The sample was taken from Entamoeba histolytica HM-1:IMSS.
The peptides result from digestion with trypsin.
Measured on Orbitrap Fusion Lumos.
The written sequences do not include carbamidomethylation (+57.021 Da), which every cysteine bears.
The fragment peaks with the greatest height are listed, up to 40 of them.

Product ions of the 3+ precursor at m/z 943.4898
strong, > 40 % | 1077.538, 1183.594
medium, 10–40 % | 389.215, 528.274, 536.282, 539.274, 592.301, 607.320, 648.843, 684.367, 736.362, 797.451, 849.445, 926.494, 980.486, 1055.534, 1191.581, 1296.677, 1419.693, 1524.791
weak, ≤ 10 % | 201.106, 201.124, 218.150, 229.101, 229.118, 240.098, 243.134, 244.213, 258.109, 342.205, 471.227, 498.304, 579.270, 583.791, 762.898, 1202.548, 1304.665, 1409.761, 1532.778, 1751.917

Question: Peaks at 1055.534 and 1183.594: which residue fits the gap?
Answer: The peaks are 128.060 apart, matching glutamine (Q) with residue mass 128.059.

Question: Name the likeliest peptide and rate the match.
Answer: KAGQLGELEEQLIDLNPMLEAFGNAK (99%)

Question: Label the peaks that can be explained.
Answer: 218.150 y(2), 389.215 y(4), 536.282 y(5), 607.320 y(6), 736.362 y(7), 849.445 y(8), 980.486 y(9), 1077.538 y(10), 539.274 y(10)++, 1191.581 y(11), 1304.665 y(12), 1419.693 y(13), 1532.778 y(14), 498.304 b(5), 684.367 b(7), 797.451 b(8), 926.494 b(9), 1055.534 b(10), 528.274 b(10)++, 1183.594 b(11), 592.301 b(11)++, 1296.677 b(12), 648.843 b(12)++, 1409.761 b(13), 1524.791 b(14), 762.898 b(14)++, 1751.917 b(16), 201.124 y(2)-NH3, 583.791 b(11)-NH3++, 201.106 internal-PM-CO, 229.101 internal-PM, 229.118 internal-ID, 240.098 internal-EQ-H2O, 243.134 internal-EL, 258.109 internal-EQ, 342.205 internal-LID, 471.227 internal-PMLE

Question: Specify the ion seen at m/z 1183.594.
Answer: At m/z 1183.594 the ion is b(11), which denotes the first 11 residues (KAGQLGELEEQ), charge 1+.

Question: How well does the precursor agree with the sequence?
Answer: The theoretical m/z is 943.4881, which gives an error of +1.8 ppm.